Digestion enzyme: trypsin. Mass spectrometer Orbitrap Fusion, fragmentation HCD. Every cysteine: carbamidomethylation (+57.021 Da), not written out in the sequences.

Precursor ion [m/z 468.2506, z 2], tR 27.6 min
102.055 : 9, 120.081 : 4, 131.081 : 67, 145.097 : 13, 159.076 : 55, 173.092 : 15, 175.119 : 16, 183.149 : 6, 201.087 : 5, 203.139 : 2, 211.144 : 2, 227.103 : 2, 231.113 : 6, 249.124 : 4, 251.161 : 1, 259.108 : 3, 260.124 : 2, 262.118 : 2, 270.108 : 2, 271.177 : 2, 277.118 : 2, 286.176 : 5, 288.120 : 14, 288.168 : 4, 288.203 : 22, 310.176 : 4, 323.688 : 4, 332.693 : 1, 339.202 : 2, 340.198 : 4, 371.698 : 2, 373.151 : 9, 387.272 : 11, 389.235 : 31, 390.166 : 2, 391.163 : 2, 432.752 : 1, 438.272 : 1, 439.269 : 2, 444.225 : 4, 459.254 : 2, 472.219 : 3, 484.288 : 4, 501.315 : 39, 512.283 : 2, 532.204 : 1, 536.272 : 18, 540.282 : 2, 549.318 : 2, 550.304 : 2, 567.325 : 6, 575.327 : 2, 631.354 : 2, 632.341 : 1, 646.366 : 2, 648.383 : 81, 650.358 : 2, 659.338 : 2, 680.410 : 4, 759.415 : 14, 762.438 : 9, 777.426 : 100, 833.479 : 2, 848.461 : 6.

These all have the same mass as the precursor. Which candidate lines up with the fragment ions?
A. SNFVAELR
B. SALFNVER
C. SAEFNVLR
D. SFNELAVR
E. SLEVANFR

SAEFNVLR, candidate C.

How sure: confident, 99%
Matched peaks: Imm-E 102.055; Imm-F 120.081; a2 131.081; b2 159.076; int(AE-CO) 173.092; y1 175.119; int(AE) 201.087; int(EF-CO) 249.124; y4(2+) 251.161; int(EF-H2O) 259.108; a3 260.124; int(FN) 262.118; b3-H2O 270.108; y2-NH3 271.177; int(EF) 277.118; b3 288.120; y2 288.203; int(EFN-H2O) 373.151; y3 387.272; int(EFN) 391.163; y4-NH3 484.288; y4 501.315; b5-NH3 532.204; y5-NH3 631.354; y5 648.383; y6-H2O 759.415; y6 777.426; y7 848.461